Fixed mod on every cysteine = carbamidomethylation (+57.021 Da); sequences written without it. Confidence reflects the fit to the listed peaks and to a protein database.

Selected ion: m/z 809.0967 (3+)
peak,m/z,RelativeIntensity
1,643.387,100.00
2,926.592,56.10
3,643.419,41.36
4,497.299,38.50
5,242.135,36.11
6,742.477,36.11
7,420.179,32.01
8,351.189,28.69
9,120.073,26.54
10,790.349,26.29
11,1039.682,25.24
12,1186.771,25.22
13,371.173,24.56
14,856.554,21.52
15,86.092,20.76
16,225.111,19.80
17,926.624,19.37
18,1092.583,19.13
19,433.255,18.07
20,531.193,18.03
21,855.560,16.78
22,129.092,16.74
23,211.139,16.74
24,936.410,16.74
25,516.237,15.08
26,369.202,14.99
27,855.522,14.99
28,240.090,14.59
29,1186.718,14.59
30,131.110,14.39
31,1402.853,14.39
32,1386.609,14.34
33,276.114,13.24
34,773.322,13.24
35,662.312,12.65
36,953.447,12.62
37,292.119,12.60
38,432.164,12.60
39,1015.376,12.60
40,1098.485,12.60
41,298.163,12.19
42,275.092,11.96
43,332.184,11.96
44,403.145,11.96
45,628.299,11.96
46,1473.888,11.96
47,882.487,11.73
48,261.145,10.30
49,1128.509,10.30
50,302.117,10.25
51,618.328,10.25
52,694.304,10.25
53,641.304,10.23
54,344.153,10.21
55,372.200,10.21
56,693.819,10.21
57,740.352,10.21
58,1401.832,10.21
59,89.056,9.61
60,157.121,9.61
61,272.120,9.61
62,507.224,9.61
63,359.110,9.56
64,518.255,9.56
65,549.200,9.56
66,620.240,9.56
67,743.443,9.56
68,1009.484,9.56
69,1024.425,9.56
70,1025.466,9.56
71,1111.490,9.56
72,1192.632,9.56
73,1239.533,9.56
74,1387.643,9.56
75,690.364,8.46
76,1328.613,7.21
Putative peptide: LQEYQQYASQFLALVPLSAKK
Reliability: confident, 99%
Runners-up: -
Chemical formula: C113H177N27O32
Share of listed intensity explained: 26%
Bond coverage: 11 of 20
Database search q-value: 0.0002
Protein match: GTPase Era (era, A0A7K1P1T8)
Species: Helicobacter pylori
Order taken from the database: L1-Q2, E3-Q5, Q6-Y7, P16-K21
Annotation: 643.419 y6; 742.477 y7 +V; 855.560 y8 +L; 926.592 y9 +A; 1039.682 y10 +L; 1186.771 y11 +F; 1401.832 y13 +SQ; 882.487 y16^2+ +QYA; 1092.583 y19^2+ +EYQ; 662.312 b5; 953.447 b7 +QY; 1111.490 b9 +AS; 1239.533 b10 +Q; 1386.609 b11 +F; 516.237 b4-H2O; 936.410 b7-NH3

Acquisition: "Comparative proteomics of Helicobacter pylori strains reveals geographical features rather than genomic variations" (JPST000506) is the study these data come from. Sample conditions: organism: Helicobacter pylori. Enzyme used for proteolysis: trypsin.